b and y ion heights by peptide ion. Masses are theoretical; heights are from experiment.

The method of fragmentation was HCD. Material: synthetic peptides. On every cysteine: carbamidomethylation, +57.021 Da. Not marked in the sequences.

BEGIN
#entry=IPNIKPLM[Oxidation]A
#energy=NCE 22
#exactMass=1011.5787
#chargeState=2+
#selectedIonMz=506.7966
211.144[49] [b2],237.090[16] [y2],325.187[16] [b3],401.728[16] [y7^2+],438.271[16] [b4],447.227[33] [y4],450.255[1000] [y8^2+],462.273[82] [b8^2+]
566.366[16] [b5],575.322[49] [y5],688.406[33] [y6],776.503[16] [b7],802.449[131] [y7],899.502[82] [y8]
END

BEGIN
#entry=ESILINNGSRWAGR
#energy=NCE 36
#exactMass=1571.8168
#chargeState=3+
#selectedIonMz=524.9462
175.119[130] [y1],217.082[50] [b2],232.140[50] [y2],303.178[40] [y3],330.166[20] [b3],366.699[20] [y6^2+],395.209[40] [y7^2+],452.231[100] [y8^2+]
489.257[60] [y4],509.252[760] [y9^2+],565.794[1000] [y10^2+],622.336[860] [y11^2+],678.878[190] [y12^2+],722.394[80] [y13^2+]
END

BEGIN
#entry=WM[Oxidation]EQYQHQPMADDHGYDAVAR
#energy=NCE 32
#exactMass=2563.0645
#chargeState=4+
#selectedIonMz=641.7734
175.119[130] [y1],246.156[30] [y2],334.122[40] [b2],416.262[190] [y4],444.720[140] [y8^2+],463.165[40] [b3],473.210[30] [y13^3+],502.233[220] [y9^2+]
510.206[40] [b7^2+],531.289[140] [y5],561.583[40] [y15^3+],595.265[180] [y11^2+],658.623[100] [y17^3+],660.786[120] [y12^2+],694.352[130] [y6],701.310[50] [y18^3+]
709.312[1000] [y13^2+],744.324[210] [y19^3+],751.373[530] [y7],793.336[210] [y20^3+],841.871[100] [y15^2+],888.432[140] [y8],905.900[160] [y16^2+],987.432[50] [y17^2+]
1118.486[40] [y10],1189.523[110] [y11]
END

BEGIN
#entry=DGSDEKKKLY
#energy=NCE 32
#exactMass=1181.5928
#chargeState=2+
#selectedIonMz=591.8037
173.056[140] [b2],182.081[250] [y1],260.088[110] [b3],295.165[220] [y2],375.115[140] [b4],404.750[50] [y6^2+],423.260[140] [y3],444.725[220] [b8^2+]
462.263[110] [y7^2+],501.267[1000] [b9^2+],504.157[100] [b5],505.779[280] [y8^2+],534.290[720] [y9^2+],551.355[80] [y4],679.450[150] [y5],760.347[140] [b7]
808.493[80] [y6],888.442[160] [b8],923.520[70] [y7],1001.526[70] [b9]
END

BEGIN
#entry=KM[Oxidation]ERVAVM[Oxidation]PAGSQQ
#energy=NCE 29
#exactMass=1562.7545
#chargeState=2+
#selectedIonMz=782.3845
147.076[741] [y1],275.135[185] [y2],362.167[111] [y3],419.188[185] [y4],489.249[148] [b8^2+],573.294[259] [b10^2+],587.278[1000] [y6],645.321[148] [b12^2+]
709.350[519] [b13^2+],734.314[148] [y7],830.455[370] [b7],977.491[852] [b8],1145.581[333] [b10],1202.602[185] [b11],1289.634[148] [b12]
END

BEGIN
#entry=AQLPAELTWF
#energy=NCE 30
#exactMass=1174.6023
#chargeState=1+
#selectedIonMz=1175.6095
200.103[920] [b2],313.187[580] [b3],352.166[290] [y2],410.240[120] [b4],453.213[70] [y3],481.277[150] [b5],566.297[70] [y4],610.320[1000] [b6]
723.404[420] [b7],824.451[320] [b8],863.430[540] [y7],976.514[120] [y8]
END